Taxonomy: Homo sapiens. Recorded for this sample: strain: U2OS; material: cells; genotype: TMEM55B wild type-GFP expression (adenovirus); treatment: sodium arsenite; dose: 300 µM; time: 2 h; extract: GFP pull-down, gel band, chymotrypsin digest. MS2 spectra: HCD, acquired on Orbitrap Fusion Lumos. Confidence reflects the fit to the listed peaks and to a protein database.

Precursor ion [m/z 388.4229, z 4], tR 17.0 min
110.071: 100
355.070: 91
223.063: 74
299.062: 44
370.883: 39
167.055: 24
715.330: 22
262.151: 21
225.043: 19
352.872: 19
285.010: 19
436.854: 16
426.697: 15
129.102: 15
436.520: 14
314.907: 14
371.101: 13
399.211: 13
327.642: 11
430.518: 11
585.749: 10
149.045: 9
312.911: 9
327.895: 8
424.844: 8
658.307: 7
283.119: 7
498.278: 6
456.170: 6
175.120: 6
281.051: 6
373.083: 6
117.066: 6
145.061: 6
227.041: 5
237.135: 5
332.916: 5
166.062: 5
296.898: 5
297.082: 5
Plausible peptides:
  SGVHSC(cam)AHGC(cam)VHSR (firm, 99%)
Modifications: carbamidomethylation on C6 and carbamidomethylation on C10
Calculated mass: 1549.6627 Da
Mass error: -0.1 ppm
Protein: E3 ubiquitin-protein ligase RNFT1 (RNFT1, Q5M7Z0)
Residues: 101-114
Organism: Homo sapiens
Measured neutral mass: 1549.662 Da
Order not fixed by the main ion series: S1-G2, S5-A7
Annotated peaks: H immonium = 110.071, a2 = 117.066, b2 = 145.061, y1 = 175.120, y2 = 262.151, y11++++ = 327.642, y11++++ iso1 = 327.895, y3 = 399.211, y7++ = 426.697, b12+++ = 430.518, y11+++ = 436.520, y11+++ iso1 = 436.854, y4 = 498.278, y10++ = 585.749, y5 = 658.307, y6 = 715.330